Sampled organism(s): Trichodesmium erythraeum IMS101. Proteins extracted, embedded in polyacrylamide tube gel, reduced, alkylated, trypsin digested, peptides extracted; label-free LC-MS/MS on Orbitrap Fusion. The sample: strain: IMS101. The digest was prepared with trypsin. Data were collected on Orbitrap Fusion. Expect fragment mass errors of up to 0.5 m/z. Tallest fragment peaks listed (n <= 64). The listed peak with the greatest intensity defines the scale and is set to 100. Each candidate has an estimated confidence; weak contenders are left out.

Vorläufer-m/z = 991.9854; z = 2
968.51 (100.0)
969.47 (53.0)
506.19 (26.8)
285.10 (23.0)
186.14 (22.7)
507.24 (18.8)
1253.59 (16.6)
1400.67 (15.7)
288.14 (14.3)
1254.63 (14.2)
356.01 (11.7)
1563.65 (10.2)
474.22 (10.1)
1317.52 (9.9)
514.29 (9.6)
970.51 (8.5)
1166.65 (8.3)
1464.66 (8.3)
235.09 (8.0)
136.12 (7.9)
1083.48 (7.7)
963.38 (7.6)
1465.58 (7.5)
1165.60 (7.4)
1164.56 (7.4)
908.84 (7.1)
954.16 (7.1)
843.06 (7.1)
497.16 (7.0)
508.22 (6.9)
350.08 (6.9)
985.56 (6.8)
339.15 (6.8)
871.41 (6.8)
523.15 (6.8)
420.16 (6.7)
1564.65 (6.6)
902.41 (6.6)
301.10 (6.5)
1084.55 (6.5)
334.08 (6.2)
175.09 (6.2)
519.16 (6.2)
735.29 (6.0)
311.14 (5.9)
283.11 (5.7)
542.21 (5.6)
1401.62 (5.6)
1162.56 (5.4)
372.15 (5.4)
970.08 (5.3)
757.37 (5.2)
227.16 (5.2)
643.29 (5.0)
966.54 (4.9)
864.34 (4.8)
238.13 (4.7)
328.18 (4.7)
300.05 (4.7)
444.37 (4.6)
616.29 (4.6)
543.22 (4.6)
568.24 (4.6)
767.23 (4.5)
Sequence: GQVAYFSM[Oxidation]DPNNELLLR
Est. probability: 0.99
Not ruled out: none
Modified residues: oxidation on M8; Chemical formula: C87H135N23O28S; Calculated monoisotopic mass: 1981.9568 Da; Backbone bonds with an ion: 14 of 16; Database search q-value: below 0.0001; Protein match: Cyanophycin synthetase (Tery_1965, Q113V7); Location: 633-649; Precursor neutral mass: 1981.956 Da
Labelled peaks:
Y immonium 136.12
y1 175.09
b2 186.14
b3 285.10
y2 288.14
a4 328.18
b4-17 339.15
b4 356.01
y4 514.29
b5 519.16
y9(2+) 542.21
y5 643.29
b7-18 735.29
y6 757.37
y7 871.41
y16(2+) 963.38
y8 968.51
y8 13C 969.47
y9 1083.48
y9 13C 1084.55
y11 1317.52
y12 1464.66
y12 13C 1465.58